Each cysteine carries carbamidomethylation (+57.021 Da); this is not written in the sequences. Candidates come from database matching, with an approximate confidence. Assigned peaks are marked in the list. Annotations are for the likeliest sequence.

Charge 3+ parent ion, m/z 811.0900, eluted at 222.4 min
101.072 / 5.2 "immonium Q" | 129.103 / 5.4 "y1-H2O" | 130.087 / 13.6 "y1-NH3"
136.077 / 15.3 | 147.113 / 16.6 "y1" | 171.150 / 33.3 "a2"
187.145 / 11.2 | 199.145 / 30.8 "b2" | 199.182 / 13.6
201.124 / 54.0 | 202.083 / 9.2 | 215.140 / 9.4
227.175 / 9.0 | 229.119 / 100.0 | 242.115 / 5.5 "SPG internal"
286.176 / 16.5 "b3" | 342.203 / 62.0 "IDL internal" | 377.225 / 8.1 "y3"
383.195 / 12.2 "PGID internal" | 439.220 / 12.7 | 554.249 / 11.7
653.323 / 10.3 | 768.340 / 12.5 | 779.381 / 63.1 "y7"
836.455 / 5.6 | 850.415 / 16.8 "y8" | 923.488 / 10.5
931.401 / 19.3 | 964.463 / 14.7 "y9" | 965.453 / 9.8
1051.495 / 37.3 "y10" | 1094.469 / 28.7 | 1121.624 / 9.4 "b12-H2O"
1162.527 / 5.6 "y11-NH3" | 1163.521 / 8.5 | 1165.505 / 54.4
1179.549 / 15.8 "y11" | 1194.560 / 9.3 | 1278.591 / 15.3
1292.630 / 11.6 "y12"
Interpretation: VVSPGIDLSGLTLQSNAPSSMMVK
Confidence: 0.90
Runners-up: none close
Molecular formula: C104H179N27O35S2
Backbone bonds with an ion: 10 of 23
From protein: Mothers against decapentaplegic homolog 4 (SMAD4, Q13485)
Protein positions: 136-159
Neutral mass: 2430.248 Da
Order not fixed by the main ion series: P4-T12, P18-M21, M22-V23

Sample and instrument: The analysed material came from Homo sapiens. HLA class I peptidomes were profiled by immunoprecipitation and LC-MS/MS across several cancer cell lines and primary fibroblasts to examine how protein abundance and turnover shape antigen presentation. Peptides from multiple allelic binding specificities were identified, and binding motifs were determined. HLA class I complexes immunoaffinity purified from cells, peptides eluted; some samples SILAC labelled or SCX fractionated; LC-MS/MS on Q Exactive. Sample conditions: material: cells; extract: HLA class I bound peptides (immunoprecipitation); fraction: SCX fraction 1. The fragments were produced by HCD.